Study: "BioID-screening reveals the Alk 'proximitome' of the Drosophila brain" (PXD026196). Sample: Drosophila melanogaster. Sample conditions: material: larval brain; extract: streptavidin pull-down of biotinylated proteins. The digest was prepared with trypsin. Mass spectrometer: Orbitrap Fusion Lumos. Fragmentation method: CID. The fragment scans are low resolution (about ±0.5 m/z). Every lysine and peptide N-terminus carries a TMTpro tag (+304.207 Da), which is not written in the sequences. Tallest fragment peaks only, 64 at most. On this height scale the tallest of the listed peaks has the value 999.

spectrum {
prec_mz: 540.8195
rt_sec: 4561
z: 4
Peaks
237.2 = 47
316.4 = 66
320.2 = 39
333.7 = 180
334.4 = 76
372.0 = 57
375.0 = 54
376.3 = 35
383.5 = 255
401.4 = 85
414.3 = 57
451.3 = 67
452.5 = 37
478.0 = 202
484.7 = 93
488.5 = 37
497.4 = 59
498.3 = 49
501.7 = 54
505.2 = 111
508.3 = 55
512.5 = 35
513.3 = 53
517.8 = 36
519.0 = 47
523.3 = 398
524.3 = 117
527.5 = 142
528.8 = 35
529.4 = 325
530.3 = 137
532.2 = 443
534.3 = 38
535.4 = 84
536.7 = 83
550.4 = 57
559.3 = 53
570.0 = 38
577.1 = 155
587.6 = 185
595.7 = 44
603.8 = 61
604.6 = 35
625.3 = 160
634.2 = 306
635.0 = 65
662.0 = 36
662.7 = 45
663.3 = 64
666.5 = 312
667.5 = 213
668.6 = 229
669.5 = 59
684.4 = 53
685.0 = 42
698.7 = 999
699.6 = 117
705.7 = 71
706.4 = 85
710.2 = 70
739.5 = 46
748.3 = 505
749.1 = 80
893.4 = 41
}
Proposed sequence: APIRPDVVNEVHQLLR (99%)
Molecular formula: C90[13C]7H163N27[15N]2O26 | Share of listed intensity explained: 51% | Backbone bonds with an ion: 9 of 15 | Observed mass: 2159.249 Da | Order taken from the database: P2-D6, L14-R16
Ions assigned: y5²⁺ at 333.7; b1 at 376.3; y6²⁺ or y3-H2O at 383.5; y3 at 401.4; b6²⁺ at 478.0; y8²⁺ at 505.2; b7²⁺ at 527.5; y4 at 529.4; y4+i at 530.3; prec-H2O⁴⁺ at 536.7; b8²⁺ at 577.1; b13³⁺ at 587.6; b9²⁺ at 634.2; y5 at 666.5; b10²⁺ at 698.7; b11²⁺ at 748.3